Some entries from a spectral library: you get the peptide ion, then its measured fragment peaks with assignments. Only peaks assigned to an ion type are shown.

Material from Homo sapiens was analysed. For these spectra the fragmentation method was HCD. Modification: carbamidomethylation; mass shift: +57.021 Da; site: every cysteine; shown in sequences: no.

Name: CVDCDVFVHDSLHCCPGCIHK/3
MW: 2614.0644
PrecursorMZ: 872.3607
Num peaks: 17
232.111 999 a2
260.106 247 b2
284.171 76 y2
375.132 199 b3
391.092 52 DCD internal
499.229 72 FVHD internal
584.739 64 y9++
711.353 105 y6
742.330 112 y12++
810.840 187 y13++
811.342 235 y13++ M+1
860.380 72 y14++
860.881 95 y14++ M+1
933.907 247 y15++
1031.422 219 y8
1168.490 82 y9
1178.487 360 y19++
Conf.: 99%

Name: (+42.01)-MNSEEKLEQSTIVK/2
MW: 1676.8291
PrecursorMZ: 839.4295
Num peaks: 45
129.104 625 y1-H2O
130.088 312 y1-NH3
146.065 207 a1
147.114 751 y1
174.060 348 b1
184.073 127 NS-H2O internal
202.084 112 NS internal
228.172 130 y2-H2O
246.183 999 y2
288.104 515 b2
347.141 144 a3
357.126 404 b3-H2O
359.268 277 y3
375.136 373 b3
460.170 144 NSEE internal
460.317 185 y4
486.170 478 b4-H2O
502.228 140 b8++
504.180 255 b4
523.320 166 y9++
547.350 320 y5
566.256 112 b9++
587.843 162 y10++
600.770 183 b10-H2O++
643.358 129 y11-H2O++
651.291 211 b11-H2O++
675.409 359 y6
695.882 337 y12++
707.835 105 b12-H2O++
752.902 505 y13++
804.453 676 y7
830.425 497 prec-H2O++
856.395 134 b7-H2O
874.405 465 b7
899.529 104 y8-H2O
917.539 859 y8
1003.449 545 b8
1045.638 506 y9
1131.509 176 b9
1174.679 511 y10
1301.581 329 b11-H2O
1319.586 171 b11
1390.756 135 y12
1414.671 119 b12-H2O
1432.676 133 b12
Conf.: 99%

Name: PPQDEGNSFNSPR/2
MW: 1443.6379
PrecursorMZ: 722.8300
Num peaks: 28
175.119 178 y1
195.113 34 b2
198.124 36 PQ-CO internal
226.119 178 PQ internal
255.144 114 y2-NH3
272.171 149 y2
323.170 60 b3
341.145 119 PQD internal
342.179 27 y3-NH3
359.206 43 y3
438.197 191 b4
473.245 42 y4
567.238 36 b5
616.764 125 y11-H2O++
620.320 48 y5
625.765 46 y11++
665.786 228 y12-NH3++
674.299 999 y12++
707.347 154 y6
713.829 201 prec-H2O++
714.323 269 prec-NH3++
821.395 118 y7
878.409 288 y8
1007.458 275 y9
1122.481 479 y10
1233.500 55 y11-NH3
1250.547 234 y11
1347.589 200 y12
Conf.: 99%

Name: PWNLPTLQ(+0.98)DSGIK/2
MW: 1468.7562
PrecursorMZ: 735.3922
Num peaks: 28
129.103 42 y1-H2O
130.087 39 y1-NH3
147.114 37 y1
159.093 110 imm(W)
171.114 24 GI internal
256.146 401 a2
284.141 661 b2
301.131 129 WN internal
317.221 23 y3
325.189 33 NLP internal
370.191 25 a3
398.185 918 b3
404.253 279 y4
441.238 72 PTLQ(+0.98) internal
483.275 111 a4
494.243 31 b4-NH3
511.271 123 b4
519.282 136 y5
556.265 110 PTLQ(+0.98)D internal
648.326 72 y6
761.412 70 y7
941.503 95 y9-H2O
942.490 36 y9-NH3
959.512 999 y9
1072.593 129 y10
1169.611 40 y11-NH3
1186.641 252 y11
1372.721 33 y12
Conf.: 99%

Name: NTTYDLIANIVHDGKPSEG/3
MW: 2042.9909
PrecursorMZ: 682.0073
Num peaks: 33
110.072 177 imm(H)
136.076 161 imm(Y)
185.092 135 PS internal
188.104 521 a2
198.088 106 b2-H2O
199.072 220 b2-NH3
216.099 999 b2
299.136 331 b3-H2O
299.172 140 IAN internal
362.134 101 TYD-H2O internal
380.145 161 TYD internal
389.168 961 y4
392.183 122 YDL internal
413.688 116 y8++
438.210 129 HDGK internal
462.198 118 b4-H2O
493.232 101 TYDL internal
574.284 313 y6
576.783 93 y11++
612.307 351 y12++
668.848 342 y13++
676.002 82 prec-H2O+++
676.334 135 prec-NH3+++
689.312 251 y7
691.301 76 b6-NH3
725.394 207 y14++
782.903 427 y15++
826.371 519 y8
864.436 532 y16++
914.960 531 y17++
925.440 326 y9
1152.561 129 y11
1223.606 203 y12
Conf.: 99%